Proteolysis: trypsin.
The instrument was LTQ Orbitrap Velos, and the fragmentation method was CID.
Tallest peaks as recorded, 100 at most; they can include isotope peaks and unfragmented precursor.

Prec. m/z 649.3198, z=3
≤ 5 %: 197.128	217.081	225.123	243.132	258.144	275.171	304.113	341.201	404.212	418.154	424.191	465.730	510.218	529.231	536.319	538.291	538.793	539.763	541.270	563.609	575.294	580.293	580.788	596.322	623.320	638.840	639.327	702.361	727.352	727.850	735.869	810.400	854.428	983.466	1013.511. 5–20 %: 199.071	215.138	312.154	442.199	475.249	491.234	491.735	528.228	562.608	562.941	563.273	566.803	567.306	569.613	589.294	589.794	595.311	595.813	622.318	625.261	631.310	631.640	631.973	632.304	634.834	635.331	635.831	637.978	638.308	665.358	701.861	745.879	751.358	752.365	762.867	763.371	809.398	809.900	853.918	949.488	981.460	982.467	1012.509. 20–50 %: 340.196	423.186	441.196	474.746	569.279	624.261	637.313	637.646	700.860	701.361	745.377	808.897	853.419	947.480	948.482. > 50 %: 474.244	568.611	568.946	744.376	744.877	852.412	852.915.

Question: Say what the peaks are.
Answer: y2 +QK at 275.171; y3 +E at 404.212; y5 +FA at 622.318; y6 +E at 751.358; y8 +PV at 947.480; y8²⁺ at 474.244; y9²⁺ +K at 538.291; y10²⁺ +G at 566.803; y11²⁺ +G at 595.311; y13²⁺ +NP at 700.860; y14²⁺ +S at 744.376; y15²⁺ +E at 808.897; y16²⁺ +S at 852.412; y16³⁺ at 568.611; b2 +EI at 243.132; y2-NH3 at 258.144; y8-NH3²⁺ at 465.730; y12-H2O²⁺ at 634.834; y12-NH3²⁺ at 635.331; y14-NH3²⁺ at 735.869; b2-H2O at 225.123; b3-H2O at 312.154; b4-H2O at 441.196; b5-H2O at 528.228; b10-H2O at 981.460; b10-H2O²⁺ at 491.234; b11-H2O²⁺ at 539.763; b12-H2O²⁺ at 589.294; b14-H2O²⁺ at 727.352; b15-H2O²⁺ at 762.867; a2 at 215.138; internal-PV at 197.128; internal-SE-H2O at 199.071; internal-SE at 217.081; internal-SES at 304.113; internal-PGGK at 340.196; internal-SESN at 418.154; internal-PGGKPV at 536.319; internal-PGGK isotope at 341.201; b4-H2O isotope at 442.199; y8²⁺ isotope at 474.746; y8²⁺ 2nd isotope at 475.249; b10-H2O²⁺ isotope at 491.735; b5-H2O isotope at 529.231; y9²⁺ isotope at 538.793; y10²⁺ isotope at 567.306; y16³⁺ isotope at 568.946; y16³⁺ 2nd isotope at 569.279; y16³⁺ 3rd isotope at 569.613; b12-H2O²⁺ isotope at 589.794; y11²⁺ isotope at 595.813; y5 isotope at 623.320; y12-NH3²⁺ isotope at 635.831; y13²⁺ isotope at 701.361; y13²⁺ 2nd isotope at 701.861; y13²⁺ 3rd isotope at 702.361; b14-H2O²⁺ isotope at 727.850; y14²⁺ isotope at 744.877; y14²⁺ 2nd isotope at 745.377; y14²⁺ 3rd isotope at 745.879; y6 isotope at 752.365; b15-H2O²⁺ isotope at 763.371; y15²⁺ isotope at 809.398; y15²⁺ 2nd isotope at 809.900; y15²⁺ 3rd isotope at 810.400; y16²⁺ isotope at 852.915; y16²⁺ 2nd isotope at 853.419; y16²⁺ 3rd isotope at 853.918; y8 isotope at 948.482; y8 2nd isotope at 949.488; b10-H2O isotope at 982.467; b10-H2O 2nd isotope at 983.466

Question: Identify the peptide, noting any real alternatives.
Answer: EISESNPGGKPVEFAEQK
Estimated confidence: almost certain